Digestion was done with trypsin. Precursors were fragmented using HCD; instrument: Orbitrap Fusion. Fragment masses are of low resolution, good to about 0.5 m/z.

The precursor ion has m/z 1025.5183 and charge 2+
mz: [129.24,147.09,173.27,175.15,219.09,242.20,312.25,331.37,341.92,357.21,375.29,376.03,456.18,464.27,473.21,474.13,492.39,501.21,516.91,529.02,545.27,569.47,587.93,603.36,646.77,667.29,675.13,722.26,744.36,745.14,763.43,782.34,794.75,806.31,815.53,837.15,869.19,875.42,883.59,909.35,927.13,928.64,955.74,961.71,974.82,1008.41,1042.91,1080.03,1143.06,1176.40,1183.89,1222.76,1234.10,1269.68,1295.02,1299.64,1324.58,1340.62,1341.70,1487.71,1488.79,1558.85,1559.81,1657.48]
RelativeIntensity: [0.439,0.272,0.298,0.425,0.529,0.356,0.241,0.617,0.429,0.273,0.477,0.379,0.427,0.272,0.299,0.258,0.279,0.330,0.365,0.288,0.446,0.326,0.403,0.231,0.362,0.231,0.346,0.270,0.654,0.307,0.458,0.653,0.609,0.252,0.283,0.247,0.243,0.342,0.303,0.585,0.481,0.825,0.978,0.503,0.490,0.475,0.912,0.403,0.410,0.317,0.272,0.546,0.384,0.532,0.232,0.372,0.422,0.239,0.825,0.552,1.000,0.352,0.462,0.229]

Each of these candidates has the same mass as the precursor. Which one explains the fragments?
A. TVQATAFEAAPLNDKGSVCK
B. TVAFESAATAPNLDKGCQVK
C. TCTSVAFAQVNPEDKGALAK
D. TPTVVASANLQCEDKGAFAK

Candidate C, TCTSVAFAQVNPEDKGALAK.

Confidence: firm, 99%
Peak identities:
ion	m/z
y1	147.09
y3	331.37
a5	464.27
b5	492.39
b6-H2O	545.27
y6-H2O	569.47
y14(2+)	744.36
b8-H2O	763.43
b9	909.35
y9	928.64
b10	1008.41
y12	1269.68
y13	1340.62
y14	1487.71
y15	1558.85